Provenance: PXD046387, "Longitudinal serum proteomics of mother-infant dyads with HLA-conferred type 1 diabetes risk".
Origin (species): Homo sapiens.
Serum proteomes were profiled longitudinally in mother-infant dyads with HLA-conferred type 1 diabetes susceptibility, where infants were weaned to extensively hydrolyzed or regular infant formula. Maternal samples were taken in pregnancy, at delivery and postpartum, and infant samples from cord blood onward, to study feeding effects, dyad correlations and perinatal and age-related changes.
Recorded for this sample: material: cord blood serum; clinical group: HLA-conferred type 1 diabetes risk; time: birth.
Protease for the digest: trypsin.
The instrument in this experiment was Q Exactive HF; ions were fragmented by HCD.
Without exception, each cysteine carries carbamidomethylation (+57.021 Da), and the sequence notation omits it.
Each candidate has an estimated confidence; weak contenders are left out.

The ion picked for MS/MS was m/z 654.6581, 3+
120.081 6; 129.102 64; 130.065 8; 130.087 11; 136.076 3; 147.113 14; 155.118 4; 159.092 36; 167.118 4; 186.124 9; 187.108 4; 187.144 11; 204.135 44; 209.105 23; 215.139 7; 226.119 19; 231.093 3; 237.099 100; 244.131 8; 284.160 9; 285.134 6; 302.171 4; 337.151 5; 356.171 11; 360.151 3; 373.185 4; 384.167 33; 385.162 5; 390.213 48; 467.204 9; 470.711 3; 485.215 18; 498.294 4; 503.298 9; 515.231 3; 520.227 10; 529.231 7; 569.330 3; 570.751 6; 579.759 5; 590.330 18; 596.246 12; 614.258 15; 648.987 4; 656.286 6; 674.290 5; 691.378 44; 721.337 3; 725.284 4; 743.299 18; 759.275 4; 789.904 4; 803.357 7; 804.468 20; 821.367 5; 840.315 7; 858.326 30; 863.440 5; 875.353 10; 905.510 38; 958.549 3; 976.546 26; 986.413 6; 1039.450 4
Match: (+42.01)-GHFTEEDKATITSLWGK, 99%
Theoretical neutral mass: 1960.9531 Da; Share of listed intensity explained: 88%; Order taken from the database: G1-H2
Peak labels:
y1 147.113
y2 204.135
y3 390.213
y4 503.298
y5 590.330
y6 691.378
y7 804.468
y8 905.510
y9 976.546
y14(2+) 789.904
y15(2+) 863.440
b2 237.099
b3 384.167
b4 485.215
b5 614.258
b6 743.299
b7 858.326
b8 986.413
b9(2+) 529.231
b10(2+) 579.759
y1-H2O 129.102
y1-NH3 130.087
y2-H2O 186.124
y2-NH3 187.108
y3-NH3 373.185
b4-H2O 467.204
b5-H2O 596.246
b6-H2O 725.284
b7-H2O 840.315
b9-H2O 1039.450
b9-H2O(2+) 520.227
b10-H2O(2+) 570.751
b13-H2O(2+) 721.337
a2 209.105
a3 356.171
precursor-NH3(3+) 648.987
int(TI-CO) 187.144
int(TI) 215.139
int(DK) 244.131
int(ITS-H2O) 284.160
int(HF) 285.134
int(ITS) 302.171
imm. F 120.081
imm. W 159.092